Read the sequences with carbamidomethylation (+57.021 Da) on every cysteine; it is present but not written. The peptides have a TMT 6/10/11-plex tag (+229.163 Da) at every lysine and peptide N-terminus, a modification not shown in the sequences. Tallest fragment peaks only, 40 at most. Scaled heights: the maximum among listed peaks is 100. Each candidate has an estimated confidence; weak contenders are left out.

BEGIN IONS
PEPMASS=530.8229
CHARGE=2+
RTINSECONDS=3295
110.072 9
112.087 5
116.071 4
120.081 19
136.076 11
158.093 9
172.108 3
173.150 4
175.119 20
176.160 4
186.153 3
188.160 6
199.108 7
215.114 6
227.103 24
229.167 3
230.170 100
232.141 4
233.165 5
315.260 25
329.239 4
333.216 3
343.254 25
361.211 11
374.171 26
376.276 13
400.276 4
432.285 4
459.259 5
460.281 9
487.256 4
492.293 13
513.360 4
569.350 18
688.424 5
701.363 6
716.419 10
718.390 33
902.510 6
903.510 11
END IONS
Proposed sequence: IPEFIGR
Confidence in the match: almost certain
Mods: only the fixed ones | Molecular formula: C47[13C]4H82N11[15N]O12 | Calculated monoisotopic mass: 1059.6280 Da | Explained intensity: 67% | Bond coverage: 5 of 6 | From protein: Leucine-rich repeat-containing protein 39 (Lrrc39, Q8BGI7) | Neutral mass: 1059.631 Da | Order taken from the database: P2-E3
Marked peaks:
* 112.087 = Imm-R-NH3
* 120.081 = Imm-F
* 158.093 = y1-NH3
* 175.119 = y1
* 215.114 = y2-NH3
* 230.170 = cleaved tag
* 232.141 = y2
* 315.260 = a1
* 343.254 = b1
* 374.171 = internal-PEF
* 487.256 = internal-PEFI
* 492.293 = y4
* 569.350 = b3
* 688.424 = a4
* 701.363 = y6-NH3
* 716.419 = b4
* 718.390 = y6

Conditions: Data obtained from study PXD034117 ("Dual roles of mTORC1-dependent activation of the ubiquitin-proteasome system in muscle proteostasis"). This sample is of Mus musculus origin. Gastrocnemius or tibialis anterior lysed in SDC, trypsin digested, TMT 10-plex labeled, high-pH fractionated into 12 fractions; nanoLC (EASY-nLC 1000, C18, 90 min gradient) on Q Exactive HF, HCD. Sample conditions: material: skeletal muscle. The peptides come from proteins digested with trypsin. These spectra were measured on Q Exactive HF.